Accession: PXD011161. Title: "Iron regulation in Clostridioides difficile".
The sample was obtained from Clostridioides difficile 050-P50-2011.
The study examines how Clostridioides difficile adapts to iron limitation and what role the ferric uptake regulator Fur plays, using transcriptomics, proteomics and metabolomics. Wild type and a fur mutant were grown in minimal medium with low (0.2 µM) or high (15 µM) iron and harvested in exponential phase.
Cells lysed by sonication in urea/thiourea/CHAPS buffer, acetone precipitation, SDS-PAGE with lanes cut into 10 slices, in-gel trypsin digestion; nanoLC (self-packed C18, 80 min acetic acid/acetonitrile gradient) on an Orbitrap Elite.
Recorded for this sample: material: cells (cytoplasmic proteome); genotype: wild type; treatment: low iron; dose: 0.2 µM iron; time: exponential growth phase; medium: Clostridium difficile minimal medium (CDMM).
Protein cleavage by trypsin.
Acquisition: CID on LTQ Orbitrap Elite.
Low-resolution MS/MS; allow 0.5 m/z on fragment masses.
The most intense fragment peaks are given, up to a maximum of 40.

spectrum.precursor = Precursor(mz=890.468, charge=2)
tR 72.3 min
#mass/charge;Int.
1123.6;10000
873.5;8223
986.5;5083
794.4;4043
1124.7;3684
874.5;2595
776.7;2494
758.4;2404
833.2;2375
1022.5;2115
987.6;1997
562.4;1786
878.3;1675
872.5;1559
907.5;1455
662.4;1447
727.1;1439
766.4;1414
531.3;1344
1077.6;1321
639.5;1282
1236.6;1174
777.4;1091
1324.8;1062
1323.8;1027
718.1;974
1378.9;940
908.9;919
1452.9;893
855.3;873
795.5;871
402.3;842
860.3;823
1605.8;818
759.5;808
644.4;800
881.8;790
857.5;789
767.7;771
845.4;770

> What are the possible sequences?
DLVESLHIDNIENLR
Match confidence: confident, 99%

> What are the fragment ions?
402.3: y3 | 531.3: y4 | 562.4: y9²⁺ | 639.5: b6-H2O | 644.4: y5 | 662.4: y11²⁺ | 718.1: y12-H2O²⁺ | 727.1: y12²⁺ | 758.4: y6 | 759.5: y6 iso1 | 767.7: y13-H2O²⁺ | 776.7: y13²⁺ | 794.4: b7 | 795.5: b7 iso1 | 833.2: y14²⁺ | 873.5: y7 | 874.5: y7 iso1 | 907.5: b8 | 986.5: y8 | 987.6: y8 iso1 | 1022.5: b9 | 1123.6: y9 | 1124.7: y9 iso1 | 1236.6: y10 | 1323.8: y11 | 1324.8: y11 iso1 | 1452.9: y12 | 1605.8: b14

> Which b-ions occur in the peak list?
b7, b8, b9 and b14.

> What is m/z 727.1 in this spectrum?
The m/z 727.1 peak is y12²⁺, meaning the last 12 residues (ESLHIDNIENLR), charge 2+.